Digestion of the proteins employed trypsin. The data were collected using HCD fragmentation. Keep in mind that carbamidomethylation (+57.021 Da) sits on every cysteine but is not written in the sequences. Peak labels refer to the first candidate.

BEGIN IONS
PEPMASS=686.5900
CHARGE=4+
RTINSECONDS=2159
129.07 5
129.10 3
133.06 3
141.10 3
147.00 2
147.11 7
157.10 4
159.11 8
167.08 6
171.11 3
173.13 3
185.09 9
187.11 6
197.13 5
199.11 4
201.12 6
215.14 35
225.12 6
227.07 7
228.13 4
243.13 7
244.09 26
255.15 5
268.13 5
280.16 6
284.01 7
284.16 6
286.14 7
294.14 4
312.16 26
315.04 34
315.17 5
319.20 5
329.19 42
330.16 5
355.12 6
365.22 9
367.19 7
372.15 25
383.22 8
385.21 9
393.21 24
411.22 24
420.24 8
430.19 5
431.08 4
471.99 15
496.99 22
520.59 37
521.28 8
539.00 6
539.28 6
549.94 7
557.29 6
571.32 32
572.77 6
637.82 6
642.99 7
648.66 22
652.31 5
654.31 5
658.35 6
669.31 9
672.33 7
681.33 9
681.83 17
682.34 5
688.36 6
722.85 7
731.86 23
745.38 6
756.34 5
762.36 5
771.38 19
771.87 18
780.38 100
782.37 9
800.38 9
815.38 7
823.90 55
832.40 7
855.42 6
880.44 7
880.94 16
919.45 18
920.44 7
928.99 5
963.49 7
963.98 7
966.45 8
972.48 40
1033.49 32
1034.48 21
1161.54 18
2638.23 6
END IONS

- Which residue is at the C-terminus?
  K = lysine.

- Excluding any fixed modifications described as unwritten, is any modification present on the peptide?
  Modifications to report: none.

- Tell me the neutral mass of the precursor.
  First m/z − 1.00728, then × 4: 2742.331 Da.

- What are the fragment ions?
  y1 147.11, y3 319.20, y4 420.24, y5 521.28, y6 658.35, y7 745.38, y8 832.40, y9 919.45, y10 1033.49, y11 1161.54, y12++ 637.82, y13++ 681.33, y14++ 731.86, y15++ 780.38, y15+++ 520.59, y16++ 823.90, y17++ 880.44, y19++ 972.48, y19+++ 648.66, b2 243.13, b3 330.16, b5 557.29, b7 800.38, y1-H2O 129.10, y2-NH3 201.12, y8-NH3 815.38, y11-NH3++ 572.77, y14-H2O++ 722.85, y15-H2O++ 771.38, y15-NH3++ 771.87, y19-H2O++ 963.49, y19-NH3++ 963.98, b2-H2O 225.12, b3-H2O 312.16, b4-H2O 411.22, b5-H2O 539.28, b6-H2O 654.31, b7-H2O 782.37, b9-H2O 966.45, a2 215.14, int. PS-CO 157.10, int. SV-CO 159.11, int. PS-H2O 167.08, int. PT-CO 171.11, int. PS 185.09, int. SV 187.11, int. PT 199.11, int. VQ 228.13, int. QD 244.09, int. SPT-H2O 268.13, int. SPT 286.14, int. SVQ 315.17, int. QDQ 372.15, int. PSLS 385.21

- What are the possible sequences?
  ELSVQDQPSLSPTSLQNSSSHTTTAK
Assignment confidence: confident, 99%